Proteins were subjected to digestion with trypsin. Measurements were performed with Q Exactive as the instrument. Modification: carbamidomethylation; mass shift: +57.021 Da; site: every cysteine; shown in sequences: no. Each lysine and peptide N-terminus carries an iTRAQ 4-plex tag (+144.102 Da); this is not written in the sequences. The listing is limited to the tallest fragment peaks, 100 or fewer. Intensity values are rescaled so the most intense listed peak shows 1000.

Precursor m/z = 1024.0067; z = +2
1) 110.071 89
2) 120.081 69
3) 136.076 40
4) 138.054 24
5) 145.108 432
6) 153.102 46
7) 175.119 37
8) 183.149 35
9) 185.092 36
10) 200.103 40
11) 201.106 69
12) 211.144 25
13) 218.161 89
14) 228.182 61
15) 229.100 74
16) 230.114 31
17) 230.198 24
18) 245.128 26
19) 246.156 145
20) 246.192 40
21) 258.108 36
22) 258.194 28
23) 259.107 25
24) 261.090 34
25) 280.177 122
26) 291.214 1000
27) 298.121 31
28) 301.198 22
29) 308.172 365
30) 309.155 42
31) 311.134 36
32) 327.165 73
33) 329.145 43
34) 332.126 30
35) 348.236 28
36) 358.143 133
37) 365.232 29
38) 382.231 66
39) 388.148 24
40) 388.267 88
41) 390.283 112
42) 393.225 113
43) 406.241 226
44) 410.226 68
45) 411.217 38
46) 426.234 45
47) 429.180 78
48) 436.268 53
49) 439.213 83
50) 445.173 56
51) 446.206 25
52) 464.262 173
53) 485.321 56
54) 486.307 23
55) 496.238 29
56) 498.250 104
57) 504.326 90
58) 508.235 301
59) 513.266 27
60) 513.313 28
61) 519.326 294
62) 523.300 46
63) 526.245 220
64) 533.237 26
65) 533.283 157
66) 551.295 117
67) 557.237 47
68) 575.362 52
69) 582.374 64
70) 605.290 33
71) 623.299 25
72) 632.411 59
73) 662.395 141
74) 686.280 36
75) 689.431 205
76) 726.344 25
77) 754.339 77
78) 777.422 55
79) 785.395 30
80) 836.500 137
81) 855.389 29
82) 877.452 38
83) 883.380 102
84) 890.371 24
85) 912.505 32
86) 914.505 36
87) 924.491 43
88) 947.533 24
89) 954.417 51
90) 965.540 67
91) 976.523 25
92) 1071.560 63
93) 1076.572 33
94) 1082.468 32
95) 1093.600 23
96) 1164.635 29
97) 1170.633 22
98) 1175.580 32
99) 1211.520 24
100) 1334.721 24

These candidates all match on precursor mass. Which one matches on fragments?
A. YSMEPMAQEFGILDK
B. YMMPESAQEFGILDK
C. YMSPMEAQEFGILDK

Which one? C, YMSPMEAQEFGILDK. Compare the matched b and y ions: 15 for A, 15 for B and 18 for C.

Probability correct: 99%
Annotation: 120.081 -> F immonium; 136.076 -> Y immonium; 145.108 -> intact tag; 185.092 -> int(SP); 200.103 -> int(AQ); 201.106 -> int(PM-CO); 229.100 -> int(PM); 230.114 -> int(QE-CO); 258.108 -> int(QE); 261.090 -> int(ME); 280.177 -> a1; 291.214 -> y1; 308.172 -> b1; 311.134 -> int(EAQ-H2O); 329.145 -> int(EAQ); 332.126 -> int(MEA); 358.143 -> int(PME); 406.241 -> y2; 411.217 -> a2; 429.180 -> int(PMEA); 439.213 -> b2; 445.173 -> int(SPME); 498.250 -> a3; 508.235 -> b3-H2O; 519.326 -> y3; 526.245 -> b3; 557.237 -> int(PMEAQ); 605.290 -> b4-H2O; 623.299 -> b4; 632.411 -> y4; 686.280 -> int(PMEAQE); 689.431 -> y5; 726.344 -> a5; 754.339 -> b5; 836.500 -> y6; 855.389 -> a6; 883.380 -> b6; 947.533 -> y7-H2O; 954.417 -> b7; 965.540 -> y7; 1076.572 -> y8-NH3; 1082.468 -> b8; 1093.600 -> y8; 1164.635 -> y9; 1211.520 -> b9